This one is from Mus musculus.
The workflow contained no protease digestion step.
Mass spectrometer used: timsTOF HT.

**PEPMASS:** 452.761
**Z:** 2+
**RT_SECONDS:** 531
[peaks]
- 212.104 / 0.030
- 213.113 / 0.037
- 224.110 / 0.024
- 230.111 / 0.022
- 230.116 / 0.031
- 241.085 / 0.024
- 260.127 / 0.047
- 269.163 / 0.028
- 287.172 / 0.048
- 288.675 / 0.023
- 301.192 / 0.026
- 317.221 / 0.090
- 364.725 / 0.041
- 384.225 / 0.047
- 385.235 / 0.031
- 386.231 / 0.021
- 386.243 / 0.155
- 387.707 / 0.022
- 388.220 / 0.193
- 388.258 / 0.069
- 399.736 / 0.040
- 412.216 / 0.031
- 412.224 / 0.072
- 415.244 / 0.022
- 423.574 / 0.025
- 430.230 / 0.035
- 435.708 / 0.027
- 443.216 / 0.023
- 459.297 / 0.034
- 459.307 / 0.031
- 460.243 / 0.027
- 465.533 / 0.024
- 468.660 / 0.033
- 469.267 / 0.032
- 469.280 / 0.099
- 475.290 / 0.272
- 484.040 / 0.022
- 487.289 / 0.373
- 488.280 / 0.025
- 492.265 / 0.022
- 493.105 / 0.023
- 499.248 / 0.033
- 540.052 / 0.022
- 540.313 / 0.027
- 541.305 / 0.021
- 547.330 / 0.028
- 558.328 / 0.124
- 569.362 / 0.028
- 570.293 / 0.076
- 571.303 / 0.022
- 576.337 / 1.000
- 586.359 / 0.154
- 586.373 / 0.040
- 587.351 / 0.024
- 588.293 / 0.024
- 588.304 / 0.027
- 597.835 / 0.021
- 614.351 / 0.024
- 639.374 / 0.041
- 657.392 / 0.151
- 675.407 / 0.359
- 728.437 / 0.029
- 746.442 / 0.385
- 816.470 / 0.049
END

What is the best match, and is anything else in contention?
  GTAVTSAKVA (confidence 0.99)

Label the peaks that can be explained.
212.10	b3-H2O
230.12	b3
260.13	internal-TSA
269.16	internal-SAK-H2O
287.17	internal-SAK
288.68	y6^2
317.22	y3
364.73	y8-H2O^2
386.24	internal-SAKV
388.22	internal-TSAK
388.26	y4
412.22	b5-H2O
415.24	y9-H2O^2
430.23	b5
475.29	y5
499.25	b6-H2O
558.33	y6-H2O
570.29	b7-H2O
576.34	y6
588.30	b7
657.39	y7-H2O
675.41	y7
728.44	y8-H2O
746.44	y8

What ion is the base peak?
Assignment for m/z 576.337: y6, i.e. the last 6 residues (TSAKVA), charge 1+.

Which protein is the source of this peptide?
Serine hydrolase BPHL (Bphl, Q8R164), residues 36 to 45.

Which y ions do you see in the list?
y3, y4, y5, y6, y7 and y8.

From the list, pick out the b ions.
b3, b5 and b7.